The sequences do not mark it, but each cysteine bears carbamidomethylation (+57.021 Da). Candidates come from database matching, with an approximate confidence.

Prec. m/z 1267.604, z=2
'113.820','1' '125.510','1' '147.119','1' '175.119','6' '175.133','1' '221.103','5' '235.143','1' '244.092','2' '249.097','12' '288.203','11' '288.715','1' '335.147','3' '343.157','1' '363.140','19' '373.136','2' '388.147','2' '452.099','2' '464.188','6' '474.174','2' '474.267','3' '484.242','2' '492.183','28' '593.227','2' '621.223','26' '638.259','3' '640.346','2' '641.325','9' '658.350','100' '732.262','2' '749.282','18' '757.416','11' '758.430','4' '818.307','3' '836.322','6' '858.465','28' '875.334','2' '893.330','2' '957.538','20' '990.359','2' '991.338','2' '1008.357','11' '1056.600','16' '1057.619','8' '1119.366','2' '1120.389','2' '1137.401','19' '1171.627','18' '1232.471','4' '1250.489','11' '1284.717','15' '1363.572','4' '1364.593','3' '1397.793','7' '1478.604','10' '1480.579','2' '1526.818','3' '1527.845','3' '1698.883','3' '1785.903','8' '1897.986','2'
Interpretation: (-17.03)-QHNEEQSGDELLDVVTVPSGELR
Estimated probability: 99%
Chemical formula: C106H168N30O42
Cleavages seen: 19 of 22
Order not fixed by the main ion series: Q1-H2, P18-S19, G20-E21
Assigned peaks:
  175.119 y_1
  221.103 a_2
  244.092 internal NE
  249.097 b_2
  288.203 y_2
  335.147 a_3
  363.140 b_3
  373.136 internal NEE
  388.147 internal QSGD
  464.188 a_4
  474.174 b_4-H2O
  474.267 y_4
  484.242 internal PSGEL
  492.183 b_4
  593.227 a_5
  621.223 b_5
  640.346 y_6-H2O
  641.325 y_6-NH3
  658.350 y_6
  732.262 b_6-NH3
  749.282 b_6
  757.416 y_7
  818.307 b_7-H2O
  836.322 b_7
  858.465 y_8
  875.334 b_8-H2O
  893.330 b_8
  957.538 y_9
  990.359 b_9-H2O
  991.338 b_9-NH3
  1008.357 b_9
  1056.600 y_10
  1120.389 b_10-NH3
  1137.401 b_10
  1171.627 y_11
  1232.471 b_11-H2O
  1250.489 b_11
  1284.717 y_12
  1363.572 b_12
  1397.793 y_13
  1478.604 b_13
  1526.818 y_14
  1698.883 y_16
  1785.903 y_17

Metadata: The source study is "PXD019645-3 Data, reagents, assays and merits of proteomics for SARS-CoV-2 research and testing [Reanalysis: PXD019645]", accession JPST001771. Sample details: material: cells. The peptides come from proteins digested with trypsin. MS instrument: Orbitrap Fusion Lumos.